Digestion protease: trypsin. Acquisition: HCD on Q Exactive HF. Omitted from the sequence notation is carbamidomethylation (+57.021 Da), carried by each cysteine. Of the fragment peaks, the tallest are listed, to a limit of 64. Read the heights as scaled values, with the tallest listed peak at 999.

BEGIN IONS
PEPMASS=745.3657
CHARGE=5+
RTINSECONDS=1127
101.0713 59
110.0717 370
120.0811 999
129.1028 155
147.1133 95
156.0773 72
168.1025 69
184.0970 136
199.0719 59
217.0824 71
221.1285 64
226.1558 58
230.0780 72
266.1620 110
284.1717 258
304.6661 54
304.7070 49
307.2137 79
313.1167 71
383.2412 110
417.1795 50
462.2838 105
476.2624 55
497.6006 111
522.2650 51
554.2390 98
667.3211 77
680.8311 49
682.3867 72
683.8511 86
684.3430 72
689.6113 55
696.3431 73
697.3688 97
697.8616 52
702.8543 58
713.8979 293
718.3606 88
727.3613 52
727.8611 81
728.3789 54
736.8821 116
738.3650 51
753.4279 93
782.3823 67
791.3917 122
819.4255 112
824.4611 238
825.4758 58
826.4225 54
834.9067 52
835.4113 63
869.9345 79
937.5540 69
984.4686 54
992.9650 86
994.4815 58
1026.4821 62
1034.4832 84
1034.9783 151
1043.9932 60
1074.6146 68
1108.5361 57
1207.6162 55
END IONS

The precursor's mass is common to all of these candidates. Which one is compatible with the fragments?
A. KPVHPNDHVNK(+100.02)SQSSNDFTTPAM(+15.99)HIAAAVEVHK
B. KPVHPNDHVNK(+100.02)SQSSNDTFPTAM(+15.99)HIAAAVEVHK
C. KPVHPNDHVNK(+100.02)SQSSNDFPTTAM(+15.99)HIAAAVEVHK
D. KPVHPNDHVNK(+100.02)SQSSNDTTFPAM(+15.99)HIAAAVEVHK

It is B, KPVHPNDHVNK(+100.02)SQSSNDTFPTAM(+15.99)HIAAAVEVHK.

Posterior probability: 98%
Assigned peaks: Imm-Q at 101.0713 | Imm-H at 110.0717 | Imm-F at 120.0811 | y1-H2O at 129.1028 | y1 at 147.1133 | internal DT-H2O at 199.0719 | internal DT at 217.0824 | b2 at 226.1558 | internal ND at 230.0780 | y2-H2O at 266.1620 | y2 at 284.1717 | b3-H2O at 307.2137 | y3 at 383.2412 | internal PTAM(+15.99) at 417.1795 | b4 at 462.2838 | y14+++ at 497.6006 | internal PTAM(+15.99)H at 554.2390 | internal PTAM(+15.99)HI at 667.3211 | y6 at 682.3867 | b11++ at 683.8511 | y13++ at 697.3688 | b12-H2O++ at 718.3606 | b12++ at 727.3613 | b12++ M+1 at 727.8611 | y14-H2O++ at 736.8821 | y7 at 753.4279 | b13-H2O++ at 782.3823 | b13++ at 791.3917 | y15++ at 819.4255 | y8 at 824.4611 | b14++ at 834.9067 | b14++ M+1 at 835.4113 | y16++ at 869.9345 | y9 at 937.5540 | y18++ at 984.4686 | b17++ at 992.9650 | b18-H2O++ at 1034.4832 | b18-NH3++ at 1034.9783 | y10 at 1074.6146